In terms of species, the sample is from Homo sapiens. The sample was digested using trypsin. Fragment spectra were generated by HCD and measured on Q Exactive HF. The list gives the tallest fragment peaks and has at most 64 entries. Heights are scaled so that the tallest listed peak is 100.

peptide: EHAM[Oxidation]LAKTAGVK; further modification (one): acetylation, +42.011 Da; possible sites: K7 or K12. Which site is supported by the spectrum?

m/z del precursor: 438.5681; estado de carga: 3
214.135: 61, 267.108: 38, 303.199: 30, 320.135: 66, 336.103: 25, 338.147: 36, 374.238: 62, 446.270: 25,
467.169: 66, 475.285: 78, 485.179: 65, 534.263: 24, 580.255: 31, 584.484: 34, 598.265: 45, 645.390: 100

EHAM[Oxidation]LAK[Acetyl]TAGVK, with K7 as the site. y3 at 303.199, y4 at 374.238 and y5 at 475.285 can be matched with the modification on K7, but not with it on K12.

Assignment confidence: secure, 99%
Marked peaks: y3 +GVK (303.199), y4 +A (374.238), y5 +T (475.285), y6 +K[Acetyl] (645.390), b2 +EH (267.108), b3 +A (338.147), b4 +M[Oxidation] (485.179), b5 +L (598.265), b3-H2O (320.135), b4-H2O (467.169), b5-CH4SO (534.263), b5-H2O (580.255)